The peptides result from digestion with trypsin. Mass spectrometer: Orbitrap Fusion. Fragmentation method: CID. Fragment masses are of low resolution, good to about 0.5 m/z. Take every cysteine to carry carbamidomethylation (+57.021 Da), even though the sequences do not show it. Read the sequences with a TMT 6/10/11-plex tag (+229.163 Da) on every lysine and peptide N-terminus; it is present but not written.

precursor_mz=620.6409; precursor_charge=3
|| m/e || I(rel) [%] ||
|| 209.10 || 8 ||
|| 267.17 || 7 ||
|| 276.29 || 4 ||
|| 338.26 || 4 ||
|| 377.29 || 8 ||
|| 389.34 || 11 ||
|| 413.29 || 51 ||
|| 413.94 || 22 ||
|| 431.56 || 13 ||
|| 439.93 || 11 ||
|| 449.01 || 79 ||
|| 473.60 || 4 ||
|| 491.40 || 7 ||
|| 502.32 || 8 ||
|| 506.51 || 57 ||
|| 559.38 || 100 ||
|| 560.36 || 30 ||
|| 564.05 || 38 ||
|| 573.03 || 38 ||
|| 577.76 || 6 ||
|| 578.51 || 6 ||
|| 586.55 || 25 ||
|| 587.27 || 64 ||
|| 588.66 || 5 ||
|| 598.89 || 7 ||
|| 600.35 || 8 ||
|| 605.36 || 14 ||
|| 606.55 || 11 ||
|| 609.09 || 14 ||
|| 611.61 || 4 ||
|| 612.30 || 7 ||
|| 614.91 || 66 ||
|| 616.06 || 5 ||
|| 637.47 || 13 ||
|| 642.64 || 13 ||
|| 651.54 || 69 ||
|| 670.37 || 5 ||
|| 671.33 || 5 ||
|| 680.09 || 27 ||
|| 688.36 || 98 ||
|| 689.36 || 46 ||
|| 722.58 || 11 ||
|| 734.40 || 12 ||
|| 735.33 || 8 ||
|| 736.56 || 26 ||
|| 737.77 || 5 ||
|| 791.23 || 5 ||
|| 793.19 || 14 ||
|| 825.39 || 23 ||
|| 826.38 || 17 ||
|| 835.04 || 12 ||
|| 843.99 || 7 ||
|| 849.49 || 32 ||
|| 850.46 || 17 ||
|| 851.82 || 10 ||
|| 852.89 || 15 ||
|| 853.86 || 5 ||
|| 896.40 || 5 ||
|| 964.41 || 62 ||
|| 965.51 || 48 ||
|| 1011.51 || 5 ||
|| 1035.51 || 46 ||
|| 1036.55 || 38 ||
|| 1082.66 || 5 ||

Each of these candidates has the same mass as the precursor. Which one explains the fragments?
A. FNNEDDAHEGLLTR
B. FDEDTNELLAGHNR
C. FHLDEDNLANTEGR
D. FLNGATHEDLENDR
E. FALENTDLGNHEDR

Pick A, FNNEDDAHEGLLTR. Number of matched b and y ions: 24 for A, 2 for B, 3 for C, 3 for D and 2 for E.

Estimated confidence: 99%
Fragment ions: 276.29 y(2)+, 389.34 y(3)+, 502.32 y(4)+, 559.38 y(5)+, 688.36 y(6)+, 825.39 y(7)+, 413.29 y(7)++, 896.40 y(8)+, 449.01 y(8)++, 1011.51 y(9)+, 506.51 y(9)++, 564.05 y(10)++, 377.29 b(1)+, 491.40 b(2)+, 605.36 b(3)+, 734.40 b(4)+, 849.49 b(5)+, 964.41 b(6)+, 1035.51 b(7)+, 651.54 b(9)++, 680.09 b(10)++, 736.56 b(11)++, 793.19 b(12)++, 670.37 y(6)-H2O+, 439.93 y(8)-H2O++, 577.76 b(8)-H2O++, 614.91 p-H2O+++, 560.36 y(5)+ iso1, 689.36 y(6)+ iso1, 850.46 b(5)+ iso1, 965.51 b(6)+ iso1, 1036.55 b(7)+ iso1